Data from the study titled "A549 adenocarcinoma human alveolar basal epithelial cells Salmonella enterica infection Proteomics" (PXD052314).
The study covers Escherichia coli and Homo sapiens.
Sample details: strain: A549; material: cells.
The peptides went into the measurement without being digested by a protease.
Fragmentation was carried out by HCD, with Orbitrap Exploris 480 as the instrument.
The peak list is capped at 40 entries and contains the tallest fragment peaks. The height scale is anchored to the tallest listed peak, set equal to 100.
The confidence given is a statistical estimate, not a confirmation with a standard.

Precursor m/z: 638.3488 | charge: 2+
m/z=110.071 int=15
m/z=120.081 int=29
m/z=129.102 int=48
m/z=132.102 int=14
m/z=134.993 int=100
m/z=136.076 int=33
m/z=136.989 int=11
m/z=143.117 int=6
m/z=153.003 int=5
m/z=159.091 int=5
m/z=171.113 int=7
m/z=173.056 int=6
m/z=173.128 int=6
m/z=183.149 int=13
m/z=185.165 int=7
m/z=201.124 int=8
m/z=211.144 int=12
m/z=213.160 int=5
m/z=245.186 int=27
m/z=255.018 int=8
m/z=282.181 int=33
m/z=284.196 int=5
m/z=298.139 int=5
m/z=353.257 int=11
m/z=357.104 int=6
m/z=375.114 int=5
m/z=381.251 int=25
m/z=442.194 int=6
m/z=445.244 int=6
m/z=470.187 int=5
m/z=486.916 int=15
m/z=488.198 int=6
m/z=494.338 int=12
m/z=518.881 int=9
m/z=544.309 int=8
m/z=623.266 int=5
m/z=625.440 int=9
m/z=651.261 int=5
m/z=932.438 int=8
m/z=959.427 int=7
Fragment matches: 132.102: y1, 245.186: y2, 173.056: b2, 375.114: b4, 488.198: b5, 651.261: b6, 932.438: b9, 357.104: b4-18, 470.187: b5-18, 623.266: a6, 282.181: PIA internal, 284.196: IAV internal, 381.251: PIAV internal, 445.244: YPIA internal, 494.338: PIAVL internal, 136.076: imm Y
Best candidate: GDDSLYPIAVLI [90%]
Modifications: none | Calculated monoisotopic mass: 1274.6758 Da | Precursor error: +5.7 ppm | Share of listed intensity explained: 36% | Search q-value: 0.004 | Precursor neutral mass: 1274.683 Da | Stretches of unproven order: G1-D2, D3-S4, P7-A9